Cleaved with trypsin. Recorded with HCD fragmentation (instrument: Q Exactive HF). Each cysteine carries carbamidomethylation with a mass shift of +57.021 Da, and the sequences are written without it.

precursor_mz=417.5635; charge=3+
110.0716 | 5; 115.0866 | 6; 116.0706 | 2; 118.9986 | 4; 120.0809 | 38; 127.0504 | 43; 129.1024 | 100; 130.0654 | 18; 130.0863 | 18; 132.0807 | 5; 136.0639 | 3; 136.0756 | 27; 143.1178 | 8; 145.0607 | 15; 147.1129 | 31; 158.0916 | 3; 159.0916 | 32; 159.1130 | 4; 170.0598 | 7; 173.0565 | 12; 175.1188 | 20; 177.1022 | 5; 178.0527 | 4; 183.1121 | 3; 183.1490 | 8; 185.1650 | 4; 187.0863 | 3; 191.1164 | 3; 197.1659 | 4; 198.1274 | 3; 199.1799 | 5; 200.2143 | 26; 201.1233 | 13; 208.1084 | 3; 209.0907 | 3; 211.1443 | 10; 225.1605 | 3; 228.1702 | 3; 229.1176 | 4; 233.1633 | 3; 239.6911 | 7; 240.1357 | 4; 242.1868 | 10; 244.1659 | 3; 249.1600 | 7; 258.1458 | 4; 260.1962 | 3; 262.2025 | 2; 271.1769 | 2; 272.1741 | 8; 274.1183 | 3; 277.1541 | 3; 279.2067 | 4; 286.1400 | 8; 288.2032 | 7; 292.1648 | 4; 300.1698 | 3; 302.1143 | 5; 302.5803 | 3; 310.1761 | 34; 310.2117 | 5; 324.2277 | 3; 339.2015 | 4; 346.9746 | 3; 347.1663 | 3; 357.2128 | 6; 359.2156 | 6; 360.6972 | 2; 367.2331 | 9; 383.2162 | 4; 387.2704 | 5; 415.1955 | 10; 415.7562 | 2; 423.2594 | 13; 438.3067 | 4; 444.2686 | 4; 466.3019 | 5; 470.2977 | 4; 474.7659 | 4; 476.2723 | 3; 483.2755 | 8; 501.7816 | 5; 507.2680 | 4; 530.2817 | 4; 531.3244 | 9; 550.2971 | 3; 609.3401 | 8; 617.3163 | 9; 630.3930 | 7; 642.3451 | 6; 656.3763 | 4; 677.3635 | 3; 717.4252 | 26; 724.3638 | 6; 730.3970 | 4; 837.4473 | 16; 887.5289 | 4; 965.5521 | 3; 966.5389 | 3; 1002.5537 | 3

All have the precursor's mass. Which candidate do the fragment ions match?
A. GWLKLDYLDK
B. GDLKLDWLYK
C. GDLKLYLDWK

Select B (GDLKLDWLYK).

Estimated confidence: 99%
Peaks accounted for: {"129.1024": "y1-H2O", "130.0863": "y1-NH3", "136.0756": "imm Y", "145.0607": "a2", "147.1129": "y1", "159.0916": "imm W", "173.0565": "b2", "258.1458": "a3", "286.1400": "b3", "292.1648": "y2-H2O", "310.1761": "y2", "357.2128": "internal DLK", "415.1955": "internal LDW", "423.2594": "y3", "470.2977": "internal DLKL", "474.7659": "y7-NH3++", "483.2755": "y7++", "609.3401": "y4", "642.3451": "b6", "724.3638": "y5", "837.4473": "y6", "965.5521": "y7"}
Apparently also in the isolation window: IKPLVLDGLSVDKLR (4+), giving y1 175.1188, b2 242.1868, y2 288.2032, y4 531.3244, y5 630.3930, y6 717.4252, y8 887.5289, y9 1002.5537